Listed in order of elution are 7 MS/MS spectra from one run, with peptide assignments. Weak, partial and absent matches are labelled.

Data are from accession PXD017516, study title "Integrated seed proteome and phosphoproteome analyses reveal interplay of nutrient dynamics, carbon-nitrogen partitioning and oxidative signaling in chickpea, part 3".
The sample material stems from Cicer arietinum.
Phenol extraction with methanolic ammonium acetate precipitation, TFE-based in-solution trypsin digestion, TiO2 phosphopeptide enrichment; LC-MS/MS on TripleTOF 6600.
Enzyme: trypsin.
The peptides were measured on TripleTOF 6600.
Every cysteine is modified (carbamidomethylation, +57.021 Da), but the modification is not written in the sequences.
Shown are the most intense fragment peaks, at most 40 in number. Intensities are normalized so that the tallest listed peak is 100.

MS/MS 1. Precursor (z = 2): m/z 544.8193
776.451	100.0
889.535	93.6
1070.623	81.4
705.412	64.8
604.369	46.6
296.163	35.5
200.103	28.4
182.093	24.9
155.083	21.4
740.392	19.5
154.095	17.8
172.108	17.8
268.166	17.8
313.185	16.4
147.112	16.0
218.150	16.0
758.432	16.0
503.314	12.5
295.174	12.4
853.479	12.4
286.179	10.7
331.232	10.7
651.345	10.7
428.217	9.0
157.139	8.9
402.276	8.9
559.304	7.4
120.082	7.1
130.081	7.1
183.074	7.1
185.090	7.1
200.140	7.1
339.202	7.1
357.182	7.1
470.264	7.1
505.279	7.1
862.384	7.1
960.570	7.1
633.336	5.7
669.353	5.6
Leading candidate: QAIATTTALAK
Certainty: confident
Labelled peaks:
ion	m/z
y8	776.451
y9	889.535
y7	705.412
y6	604.369
b3-NH3	296.163
b2	200.103
b2-H2O	182.093
b8-H2O	740.392
a2	172.108
b3	313.185
y1	147.112
y2	218.150
y8-H2O	758.432
y5	503.314
b3-H2O	295.174
b9-H2O	853.479
y3	331.232
y4	402.276
b2-NH3	183.074
y2-H2O	200.140
y10	960.570
b7-H2O	669.353

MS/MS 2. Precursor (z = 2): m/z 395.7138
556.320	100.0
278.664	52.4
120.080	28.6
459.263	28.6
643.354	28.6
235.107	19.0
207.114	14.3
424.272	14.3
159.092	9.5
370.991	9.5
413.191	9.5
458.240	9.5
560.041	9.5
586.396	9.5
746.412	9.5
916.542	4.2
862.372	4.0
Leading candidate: FSPVAGGR
Certainty: fairly confident
Labelled peaks:
ion	m/z
y6	556.320
y6++	278.664
Imm-F	120.080
y5	459.263
y7	643.354
b2	235.107
a2	207.114

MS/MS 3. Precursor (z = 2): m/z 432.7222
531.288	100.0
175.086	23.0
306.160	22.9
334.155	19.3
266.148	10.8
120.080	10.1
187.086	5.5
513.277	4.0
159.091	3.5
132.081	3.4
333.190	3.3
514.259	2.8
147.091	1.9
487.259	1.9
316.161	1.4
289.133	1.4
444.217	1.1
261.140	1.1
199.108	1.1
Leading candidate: FWPTTGR
Certainty: leaning
Labelled peaks:
ion	m/z
y5	531.288
a2	306.160
b2	334.155
y5++	266.148
Imm-F	120.080
y5-H2O	513.277
Imm-W	159.091
y3	333.190
y5-NH3	514.259
y3-NH3	316.161
internal PT	199.108

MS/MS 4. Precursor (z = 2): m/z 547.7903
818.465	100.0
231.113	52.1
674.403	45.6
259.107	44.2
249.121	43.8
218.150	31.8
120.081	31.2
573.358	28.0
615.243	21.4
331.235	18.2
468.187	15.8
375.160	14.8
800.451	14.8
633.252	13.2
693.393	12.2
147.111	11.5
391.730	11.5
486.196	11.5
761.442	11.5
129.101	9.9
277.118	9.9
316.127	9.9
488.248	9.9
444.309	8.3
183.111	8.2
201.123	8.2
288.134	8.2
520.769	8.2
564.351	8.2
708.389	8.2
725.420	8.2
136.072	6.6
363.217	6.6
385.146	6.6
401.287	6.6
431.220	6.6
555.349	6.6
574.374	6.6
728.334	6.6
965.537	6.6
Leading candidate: EFGSTELLAK
Certainty: confident
Labelled peaks:
ion	m/z
y8	818.465
y6	674.403
b2-H2O	259.107
a2	249.121
y2	218.150
Imm-F	120.081
y5	573.358
y3	331.235
y8-H2O	800.451
b6-H2O	633.252
y1	147.111
y7	761.442
y1-H2O	129.101
b2	277.118
b3-H2O	316.127
y2-NH3	201.123
y5-H2O	555.349
y9	965.537

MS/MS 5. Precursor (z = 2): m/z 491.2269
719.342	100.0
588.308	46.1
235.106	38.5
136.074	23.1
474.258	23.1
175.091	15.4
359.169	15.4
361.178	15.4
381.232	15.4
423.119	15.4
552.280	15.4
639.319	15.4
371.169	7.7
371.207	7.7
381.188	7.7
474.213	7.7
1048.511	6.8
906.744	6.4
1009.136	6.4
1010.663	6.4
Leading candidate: DFMNLGER
Certainty: confident
Labelled peaks:
ion	m/z
y6	719.342
y5	588.308
a2	235.106
y4	474.258
y3	361.178

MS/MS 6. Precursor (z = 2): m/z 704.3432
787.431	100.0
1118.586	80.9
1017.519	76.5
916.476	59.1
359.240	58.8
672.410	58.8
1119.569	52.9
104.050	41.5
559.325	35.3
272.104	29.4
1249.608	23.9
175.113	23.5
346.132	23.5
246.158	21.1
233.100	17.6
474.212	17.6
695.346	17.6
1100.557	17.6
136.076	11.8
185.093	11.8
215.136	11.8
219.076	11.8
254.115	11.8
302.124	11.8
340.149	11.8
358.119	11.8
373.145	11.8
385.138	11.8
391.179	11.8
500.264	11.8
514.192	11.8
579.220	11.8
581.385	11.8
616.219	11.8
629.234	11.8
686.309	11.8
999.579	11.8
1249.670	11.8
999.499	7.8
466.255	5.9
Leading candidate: ASMTTEDLAELAR
Certainty: confident
Labelled peaks:
ion	m/z
y7	787.431
y10	1118.586
y9	1017.519
y8	916.476
y3	359.240
y6	672.410
Imm-M	104.050
y5	559.325
b3-H2O	272.104
y11	1249.608
y2	246.158
parent-H2O++	695.346
y10-H2O	1100.557
y9-H2O++	500.264
y9-H2O	999.499

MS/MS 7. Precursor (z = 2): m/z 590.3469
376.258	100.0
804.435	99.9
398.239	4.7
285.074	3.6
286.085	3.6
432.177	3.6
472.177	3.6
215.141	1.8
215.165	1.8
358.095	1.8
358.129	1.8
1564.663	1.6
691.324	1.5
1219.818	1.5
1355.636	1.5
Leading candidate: unidentified